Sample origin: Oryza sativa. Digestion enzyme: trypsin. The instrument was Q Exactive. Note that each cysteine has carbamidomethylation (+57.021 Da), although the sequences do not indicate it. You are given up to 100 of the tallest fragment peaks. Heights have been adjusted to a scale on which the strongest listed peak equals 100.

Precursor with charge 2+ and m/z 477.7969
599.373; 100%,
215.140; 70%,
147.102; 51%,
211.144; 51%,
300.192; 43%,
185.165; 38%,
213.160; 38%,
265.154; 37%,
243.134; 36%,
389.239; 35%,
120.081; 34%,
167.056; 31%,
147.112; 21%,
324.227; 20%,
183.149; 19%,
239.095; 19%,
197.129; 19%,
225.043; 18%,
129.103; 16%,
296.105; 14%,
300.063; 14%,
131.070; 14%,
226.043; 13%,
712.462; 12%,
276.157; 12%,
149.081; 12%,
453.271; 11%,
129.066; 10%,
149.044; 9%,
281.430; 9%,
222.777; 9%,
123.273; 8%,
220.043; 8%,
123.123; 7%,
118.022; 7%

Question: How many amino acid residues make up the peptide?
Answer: It contains 8 residues.

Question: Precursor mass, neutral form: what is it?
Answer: The neutral mass is 953.579 Da, from (m/z − 1.00728) × 2.

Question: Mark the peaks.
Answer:
y(1)-H2O 129.103
y(1) 147.112
a(2) 215.140
b(2) 243.134
y(2) 276.157
y(5)^2 300.192
int(ILP) 324.227
y(3) 389.239
b(4) 453.271
y(5) 599.373
y(6) 712.462

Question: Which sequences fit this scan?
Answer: EILPILEK
ID confidence: 99%
Also possible: none in contention

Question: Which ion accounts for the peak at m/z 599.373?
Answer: m/z 599.373 corresponds to y(5), i.e. the last 5 residues (PILEK), charge 1+.

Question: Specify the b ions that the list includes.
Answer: b2 and b4.

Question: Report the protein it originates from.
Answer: 60 kDa chaperonin alpha subunit (LOC_Os12g17910, Q2QU06), residues 267 to 274 (other genes whose proteins hold it: 2).